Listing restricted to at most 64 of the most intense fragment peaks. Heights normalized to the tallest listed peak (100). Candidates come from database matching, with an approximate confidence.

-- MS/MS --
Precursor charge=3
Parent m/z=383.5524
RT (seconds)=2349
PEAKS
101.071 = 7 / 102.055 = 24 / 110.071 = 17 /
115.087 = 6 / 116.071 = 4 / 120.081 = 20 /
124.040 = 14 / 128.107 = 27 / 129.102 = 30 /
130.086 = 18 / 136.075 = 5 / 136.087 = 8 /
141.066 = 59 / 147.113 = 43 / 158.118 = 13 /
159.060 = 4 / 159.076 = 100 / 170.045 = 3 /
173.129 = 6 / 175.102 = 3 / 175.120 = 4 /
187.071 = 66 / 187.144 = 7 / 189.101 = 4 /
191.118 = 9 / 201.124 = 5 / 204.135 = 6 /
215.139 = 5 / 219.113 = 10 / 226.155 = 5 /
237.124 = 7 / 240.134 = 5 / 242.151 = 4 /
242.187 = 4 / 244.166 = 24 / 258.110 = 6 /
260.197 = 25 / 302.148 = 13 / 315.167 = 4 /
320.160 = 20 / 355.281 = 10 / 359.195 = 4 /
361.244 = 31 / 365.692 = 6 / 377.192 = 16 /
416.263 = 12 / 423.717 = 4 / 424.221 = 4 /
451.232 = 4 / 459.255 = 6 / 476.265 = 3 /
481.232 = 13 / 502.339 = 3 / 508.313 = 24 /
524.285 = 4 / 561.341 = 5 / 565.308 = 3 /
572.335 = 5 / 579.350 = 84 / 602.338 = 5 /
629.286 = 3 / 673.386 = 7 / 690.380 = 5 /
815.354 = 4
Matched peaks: 147.113 -> y1 +K; 244.166 -> y2 +P; 459.255 -> y4 +SQ; 572.335 -> y5 +L; 673.386 -> y6 +T; 240.134 -> b2 +(+26.02)-VN; 377.192 -> b3 +H; 189.101 -> b3++; 476.265 -> b4 +V; 690.380 -> b6 +TL; 129.102 -> y1-H2O; 130.086 -> y1-NH3; 226.155 -> y2-H2O; 101.071 -> Imm-Q; 110.071 -> Imm-H
Plausible peptides:
- (+26.02)-VNHVTLSQPK - 0.85
Modifications: an acetaldehyde adduct on the N-terminus; Matched intensity: 21%; Organism: Homo sapiens; Neutral mass: 1147.635 Da; Stretches of unproven order: V1-N2, S7-Q8

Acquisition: Sampled organism(s): Homo sapiens. Proteolysis: trypsin. The data were collected using HCD fragmentation.